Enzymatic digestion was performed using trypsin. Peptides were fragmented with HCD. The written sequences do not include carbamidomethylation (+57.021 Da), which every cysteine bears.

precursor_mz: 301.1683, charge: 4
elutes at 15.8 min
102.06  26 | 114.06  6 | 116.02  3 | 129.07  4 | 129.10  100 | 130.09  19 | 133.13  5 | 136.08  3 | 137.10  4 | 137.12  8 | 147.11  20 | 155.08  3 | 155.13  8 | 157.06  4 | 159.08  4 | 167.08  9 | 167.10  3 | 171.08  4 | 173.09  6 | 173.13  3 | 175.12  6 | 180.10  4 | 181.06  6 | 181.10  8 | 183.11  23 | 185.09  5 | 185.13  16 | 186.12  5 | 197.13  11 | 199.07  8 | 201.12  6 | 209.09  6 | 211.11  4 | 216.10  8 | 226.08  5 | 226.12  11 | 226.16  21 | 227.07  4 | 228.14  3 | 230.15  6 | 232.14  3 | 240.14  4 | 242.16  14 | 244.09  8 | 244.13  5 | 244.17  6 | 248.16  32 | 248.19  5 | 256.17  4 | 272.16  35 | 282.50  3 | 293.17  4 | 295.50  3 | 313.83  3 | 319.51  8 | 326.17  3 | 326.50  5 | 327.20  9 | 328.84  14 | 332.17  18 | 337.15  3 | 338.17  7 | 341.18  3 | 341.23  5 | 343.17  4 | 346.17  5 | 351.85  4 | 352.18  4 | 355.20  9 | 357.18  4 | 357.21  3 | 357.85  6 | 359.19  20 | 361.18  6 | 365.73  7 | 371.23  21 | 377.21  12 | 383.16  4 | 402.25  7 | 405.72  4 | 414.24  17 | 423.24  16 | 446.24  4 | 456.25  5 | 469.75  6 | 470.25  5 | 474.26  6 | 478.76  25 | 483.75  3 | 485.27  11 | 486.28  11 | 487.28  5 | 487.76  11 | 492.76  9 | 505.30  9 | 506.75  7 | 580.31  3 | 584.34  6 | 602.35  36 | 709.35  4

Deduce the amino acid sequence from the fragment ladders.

With a charge of 4+, the precursor at m/z 301.1683 amounts to 1200.644 Da as a neutral molecule.

Series: y; read from: C-terminus; start: water plus a proton (19.018):
y1 147.11: +128.09 = K
y2 248.16: +101.05 = T
y3 377.21: +129.05 = E
y4 505.30: +128.09 = K
y5 602.35: +97.05 = P
Spacing between the final y ion and MH+: 599.30 = residues not identified by this step

Take a proton (1.007) as the start and read the b series from the N-terminus:
b2 228.14: +227.13 = perhaps A + R, or L/I + N, or Q + V (order unknown)
b3 357.18: +129.04 = E

From b 357.18, y 602.35 and the neutral mass: 243.13 = perhaps D + K, or R + S (order unknown)

From these steps alone: [227.13 Da]E[243.13 Da]PKETK.

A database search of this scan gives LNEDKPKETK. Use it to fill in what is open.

Gap 227.13 -> LN (227.127)
Gap 243.13 -> DK (243.122)
The whole peptide comes to 1200.635 Da, against 1200.644 measured.

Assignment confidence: 0.99
Peak identities: [(102.06, "Imm-E"), (129.10, "y1-18"), (130.09, "y1-17"), (147.11, "y1"), (180.10, "y3-18^2+"), (211.11, "b2-17"), (228.14, "b2"), (230.15, "y2-18"), (248.16, "y2"), (282.50, "y7^3+"), (293.17, "y5-17^2+"), (341.18, "int. DKP"), (355.20, "int. PKE"), (357.18, "b3"), (357.21, "y6-17^2+"), (359.19, "y3-18"), (365.73, "y6^2+"), (377.21, "y3"), (414.24, "y7-18^2+"), (423.24, "y7^2+"), (456.25, "int. PKET"), (478.76, "y8-18^2+"), (487.76, "y8^2+"), (505.30, "y4"), (584.34, "y5-18"), (602.35, "y5")]